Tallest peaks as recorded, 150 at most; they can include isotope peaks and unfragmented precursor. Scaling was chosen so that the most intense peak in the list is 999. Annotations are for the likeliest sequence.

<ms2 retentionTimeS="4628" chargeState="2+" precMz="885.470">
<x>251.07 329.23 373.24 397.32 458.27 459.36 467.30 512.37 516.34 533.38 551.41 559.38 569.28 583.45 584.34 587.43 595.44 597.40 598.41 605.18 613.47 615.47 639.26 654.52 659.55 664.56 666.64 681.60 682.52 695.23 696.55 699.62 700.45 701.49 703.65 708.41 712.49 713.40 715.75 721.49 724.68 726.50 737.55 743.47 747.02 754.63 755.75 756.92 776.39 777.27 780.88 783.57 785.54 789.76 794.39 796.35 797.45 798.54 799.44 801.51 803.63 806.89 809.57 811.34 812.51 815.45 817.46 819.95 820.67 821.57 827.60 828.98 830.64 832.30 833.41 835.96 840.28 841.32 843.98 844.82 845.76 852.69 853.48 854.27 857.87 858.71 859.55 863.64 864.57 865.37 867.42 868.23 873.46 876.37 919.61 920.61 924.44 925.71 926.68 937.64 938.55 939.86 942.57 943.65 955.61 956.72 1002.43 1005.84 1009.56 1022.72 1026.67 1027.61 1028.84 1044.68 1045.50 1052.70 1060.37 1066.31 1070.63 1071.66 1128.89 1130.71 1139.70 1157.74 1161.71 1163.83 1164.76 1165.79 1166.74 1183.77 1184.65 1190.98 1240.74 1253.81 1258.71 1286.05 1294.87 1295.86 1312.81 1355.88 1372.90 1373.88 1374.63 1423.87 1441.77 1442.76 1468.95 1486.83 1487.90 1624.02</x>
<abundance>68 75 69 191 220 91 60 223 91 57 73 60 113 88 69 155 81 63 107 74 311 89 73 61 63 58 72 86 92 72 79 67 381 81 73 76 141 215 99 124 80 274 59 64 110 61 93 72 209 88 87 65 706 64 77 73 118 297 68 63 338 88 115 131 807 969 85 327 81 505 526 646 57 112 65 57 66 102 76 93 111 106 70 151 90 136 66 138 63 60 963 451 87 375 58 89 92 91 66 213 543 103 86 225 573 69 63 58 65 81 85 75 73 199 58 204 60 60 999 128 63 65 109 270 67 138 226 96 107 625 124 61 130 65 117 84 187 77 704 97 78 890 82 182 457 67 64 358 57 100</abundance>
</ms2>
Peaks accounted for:
397.32: y3 +LHK
512.37: y4 +D
613.47: y5 +T
726.50: y6 +L
827.60: y7 +T
955.61: y8 +Q
1070.63: y9 +D
1183.77: y10 +L
1312.81: y11 +E
1441.77: y12 +E
721.49: y12²⁺
785.54: y13²⁺ +K
828.98: y14²⁺ +S
329.23: b3 +ISK
458.27: b4 +E
587.43: b5 +E
700.45: b6 +L
815.45: b7 +D
943.65: b8 +Q
1044.68: b9 +T
1157.74: b10 +L
1258.71: b11 +T
1373.88: b12 +D
1486.83: b13 +L
1624.02: b14 +H
812.51: b14²⁺
595.44: y5-H2O
708.41: y6-H2O
809.57: y7-H2O
938.55: y8-NH3
569.28: b5-H2O
682.52: b6-H2O
797.45: b7-H2O
798.54: b7-NH3
1026.67: b9-H2O
1139.70: b10-H2O
1240.74: b11-H2O
1468.95: b13-H2O
559.38: a5
876.37: precursor-H2O²⁺
459.36: b4 isotope
701.49: b6 isotope
799.44: b7-NH3 isotope
956.72: y8 isotope
1045.50: b9 isotope
1071.66: y9 isotope
1184.65: y10 isotope
1442.76: y12 isotope
1487.90: b13 isotope
First choice: ISKEELDQTLTDLHK (confidence 99%)
Formula: C76H128N20O28
Share of listed intensity explained: 56%
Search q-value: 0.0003
Source protein: 5-methyltetrahydropteroyltriglutamate--homocysteine methyltransferase (metE, A6QE38)
Neutral mass: 1768.925 Da
Order not shown by the fragments: none

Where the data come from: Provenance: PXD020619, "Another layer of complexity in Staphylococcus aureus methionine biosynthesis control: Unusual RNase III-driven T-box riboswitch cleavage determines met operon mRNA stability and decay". The sample under study is from Staphylococcus aureus subsp. aureus str. Newman. Cleavage enzyme: trypsin. Fragmentation mode: CID. The fragment scans are low resolution (about ±0.5 m/z).